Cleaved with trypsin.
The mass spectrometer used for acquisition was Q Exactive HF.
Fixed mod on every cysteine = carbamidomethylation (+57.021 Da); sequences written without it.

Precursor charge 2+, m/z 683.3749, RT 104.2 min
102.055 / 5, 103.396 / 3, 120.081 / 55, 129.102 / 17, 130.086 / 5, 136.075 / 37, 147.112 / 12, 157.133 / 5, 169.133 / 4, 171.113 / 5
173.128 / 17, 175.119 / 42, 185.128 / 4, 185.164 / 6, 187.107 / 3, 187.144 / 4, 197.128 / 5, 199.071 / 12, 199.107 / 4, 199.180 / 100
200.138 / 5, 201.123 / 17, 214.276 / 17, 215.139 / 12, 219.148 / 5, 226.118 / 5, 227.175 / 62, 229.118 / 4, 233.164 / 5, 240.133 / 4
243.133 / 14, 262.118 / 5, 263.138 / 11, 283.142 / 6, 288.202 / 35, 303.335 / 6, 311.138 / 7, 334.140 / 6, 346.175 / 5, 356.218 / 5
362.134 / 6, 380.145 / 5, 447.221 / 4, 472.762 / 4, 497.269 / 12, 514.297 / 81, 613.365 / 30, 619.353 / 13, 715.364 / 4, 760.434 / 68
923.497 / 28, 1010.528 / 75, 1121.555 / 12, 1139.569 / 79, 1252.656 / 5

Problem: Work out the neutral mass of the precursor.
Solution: 1364.735 Da = 2 × (m/z − 1.00728).

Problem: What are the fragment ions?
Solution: 175.119 y1 +R | 288.202 y2 +L | 514.297 y4 +PE | 613.365 y5 +V | 760.434 y6 +F | 923.497 y7 +Y | 1010.528 y8 +S | 1139.569 y9 +E | 1252.656 y10 +L | 227.175 b2 +LL | 356.218 b3 +E | 497.269 y4-NH3 | 1121.555 y9-H2O | 199.180 a2 | 169.133 VP-CO internal | 197.128 VP internal | 215.139 LE-CO internal | 243.133 LE internal | 283.142 YF-CO internal | 311.138 YF internal | 362.134 ESY-H2O internal | 380.145 ESY internal | 102.055 imm E | 120.081 imm F | 136.075 imm Y

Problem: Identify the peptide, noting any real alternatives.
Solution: {"LLESYFVPELR": "99%"}

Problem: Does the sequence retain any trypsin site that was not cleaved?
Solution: Zero missed sites.

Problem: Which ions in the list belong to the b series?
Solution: b2 and b3.

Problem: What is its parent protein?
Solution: DNA double-strand break repair Rad50 ATPase (rad50, A0A2B4RUN1), residues 2211 to 2221.

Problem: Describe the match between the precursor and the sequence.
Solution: m/z calculated: 683.3743. Resulting error: +0.9 ppm.